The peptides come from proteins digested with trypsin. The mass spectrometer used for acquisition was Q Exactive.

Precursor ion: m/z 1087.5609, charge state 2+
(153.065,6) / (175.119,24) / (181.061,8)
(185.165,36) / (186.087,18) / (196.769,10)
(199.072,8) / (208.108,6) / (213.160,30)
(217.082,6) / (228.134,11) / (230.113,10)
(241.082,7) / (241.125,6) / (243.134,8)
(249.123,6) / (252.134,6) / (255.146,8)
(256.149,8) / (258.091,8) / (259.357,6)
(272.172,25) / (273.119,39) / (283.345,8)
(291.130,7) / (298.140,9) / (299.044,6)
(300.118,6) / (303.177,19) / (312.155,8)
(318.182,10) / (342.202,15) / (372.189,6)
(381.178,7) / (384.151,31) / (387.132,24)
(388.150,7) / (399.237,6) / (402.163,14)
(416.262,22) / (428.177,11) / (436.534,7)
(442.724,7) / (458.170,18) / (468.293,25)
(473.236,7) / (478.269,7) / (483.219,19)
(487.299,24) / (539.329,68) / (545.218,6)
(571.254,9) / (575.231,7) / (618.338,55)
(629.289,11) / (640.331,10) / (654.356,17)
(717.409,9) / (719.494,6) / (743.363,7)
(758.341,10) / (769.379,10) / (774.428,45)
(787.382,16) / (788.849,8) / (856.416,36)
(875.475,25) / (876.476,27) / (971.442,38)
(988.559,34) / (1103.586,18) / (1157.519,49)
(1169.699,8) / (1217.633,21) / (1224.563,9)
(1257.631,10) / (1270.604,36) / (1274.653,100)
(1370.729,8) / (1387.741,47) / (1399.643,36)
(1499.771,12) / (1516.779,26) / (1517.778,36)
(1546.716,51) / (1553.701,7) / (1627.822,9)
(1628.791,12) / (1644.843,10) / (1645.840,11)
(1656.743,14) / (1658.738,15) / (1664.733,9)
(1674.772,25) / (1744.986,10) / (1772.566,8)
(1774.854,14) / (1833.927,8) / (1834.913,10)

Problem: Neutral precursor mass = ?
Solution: The calculation (m/z − 1.00728) × 2 returns 2173.107 Da.

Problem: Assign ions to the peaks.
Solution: 175.12 (y1), 185.17 (a2), 213.16 (b2), 303.18 (y2), 342.20 (b3), 399.24 (y3-NH3), 416.26 (y3), 487.30 (y4), 618.34 (y5), 640.33 (b6-H2O), 717.41 (y6), 769.38 (b7-H2O), 774.43 (y7), 787.38 (b7), 875.48 (y8), 876.48 (y8 M+1), 988.56 (y9), 1103.59 (y10), 1217.63 (y11), 1257.63 (y12-NH3), 1274.65 (y12), 1387.74 (y13), 1516.78 (y14), 1517.78 (y14 M+1), 1627.82 (y15-NH3), 1644.84 (y15), 1645.84 (y15 M+1)

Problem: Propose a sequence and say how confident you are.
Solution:
* VIESTQELGNDLTGVMALQR (99%)